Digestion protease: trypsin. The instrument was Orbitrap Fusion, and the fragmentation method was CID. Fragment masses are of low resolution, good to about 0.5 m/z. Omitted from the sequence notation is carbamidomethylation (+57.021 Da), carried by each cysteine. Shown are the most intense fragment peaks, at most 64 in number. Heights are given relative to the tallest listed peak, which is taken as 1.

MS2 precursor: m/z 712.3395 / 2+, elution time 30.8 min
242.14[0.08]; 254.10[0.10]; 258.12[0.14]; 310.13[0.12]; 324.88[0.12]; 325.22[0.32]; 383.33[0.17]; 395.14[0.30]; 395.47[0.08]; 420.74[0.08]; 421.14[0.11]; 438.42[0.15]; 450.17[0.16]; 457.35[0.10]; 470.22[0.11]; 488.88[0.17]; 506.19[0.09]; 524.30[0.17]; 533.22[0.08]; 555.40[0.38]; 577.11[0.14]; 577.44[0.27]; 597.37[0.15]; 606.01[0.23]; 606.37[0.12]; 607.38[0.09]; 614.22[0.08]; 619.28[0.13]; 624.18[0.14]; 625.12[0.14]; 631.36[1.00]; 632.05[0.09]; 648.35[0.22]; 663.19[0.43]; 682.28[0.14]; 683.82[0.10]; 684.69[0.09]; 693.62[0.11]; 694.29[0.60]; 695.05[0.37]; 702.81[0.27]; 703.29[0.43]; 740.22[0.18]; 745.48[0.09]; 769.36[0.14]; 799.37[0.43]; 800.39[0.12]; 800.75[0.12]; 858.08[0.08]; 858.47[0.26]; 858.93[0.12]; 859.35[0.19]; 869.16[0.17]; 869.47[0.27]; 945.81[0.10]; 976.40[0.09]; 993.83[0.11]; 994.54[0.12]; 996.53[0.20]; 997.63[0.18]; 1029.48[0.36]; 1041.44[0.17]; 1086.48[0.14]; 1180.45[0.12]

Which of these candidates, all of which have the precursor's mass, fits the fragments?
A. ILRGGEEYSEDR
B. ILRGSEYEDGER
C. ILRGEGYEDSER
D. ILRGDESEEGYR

(D)
Matched b and y ions stand at 4 for A, 3 for B, 5 for C and 11 for D.

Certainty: high, 99%
Annotated peaks:
395.14  y3
524.30  y4
740.22  y6
869.47  y7
1041.44  y9
383.33  b3
555.40  b5
1029.48  b9
1086.48  b10
703.29  prec-H2O++